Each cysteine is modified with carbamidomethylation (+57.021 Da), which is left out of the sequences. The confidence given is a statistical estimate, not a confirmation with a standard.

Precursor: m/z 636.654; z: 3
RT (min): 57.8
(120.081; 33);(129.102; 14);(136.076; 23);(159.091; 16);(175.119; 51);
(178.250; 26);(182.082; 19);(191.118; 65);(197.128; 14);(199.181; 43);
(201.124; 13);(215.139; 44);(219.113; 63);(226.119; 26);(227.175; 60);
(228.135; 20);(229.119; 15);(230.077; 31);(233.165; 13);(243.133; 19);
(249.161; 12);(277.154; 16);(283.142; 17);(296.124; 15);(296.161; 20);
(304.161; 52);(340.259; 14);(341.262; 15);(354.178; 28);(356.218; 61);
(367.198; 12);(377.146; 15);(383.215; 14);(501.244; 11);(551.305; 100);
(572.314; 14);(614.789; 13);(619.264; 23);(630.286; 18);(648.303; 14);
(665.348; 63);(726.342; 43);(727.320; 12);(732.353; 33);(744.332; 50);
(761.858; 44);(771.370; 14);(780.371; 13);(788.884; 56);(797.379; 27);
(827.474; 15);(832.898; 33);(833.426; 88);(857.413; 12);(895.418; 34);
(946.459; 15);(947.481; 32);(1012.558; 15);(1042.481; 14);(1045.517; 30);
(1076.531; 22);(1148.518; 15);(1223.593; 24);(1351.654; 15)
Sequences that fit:
- AFIPQQFENPANPAAHR 0.99
Molecular formula: C86H126N26O24 | Explained intensity: 37% | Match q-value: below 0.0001
Interpreted peaks: F immonium at 120.081, y1 at 175.119, a2 at 191.118, b2 at 219.113, NPA internal at 283.142, PQQ internal at 354.178, y3 at 383.215, PQQF internal at 501.244, y5 at 551.305, PQQFE internal at 630.286, y6 at 665.348, PQQFEN internal at 744.332, y14-NH3 2+ at 780.371, y14 2+ at 788.884, y9 at 947.481, y10 at 1076.531, y11 at 1223.593, y12 at 1351.654

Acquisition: Sample origin: Moorella thermoacetica ATCC 39073. Sample details: strain: ATCC 39073. The digest was prepared with trypsin. Setup: Orbitrap Fusion Lumos, HCD.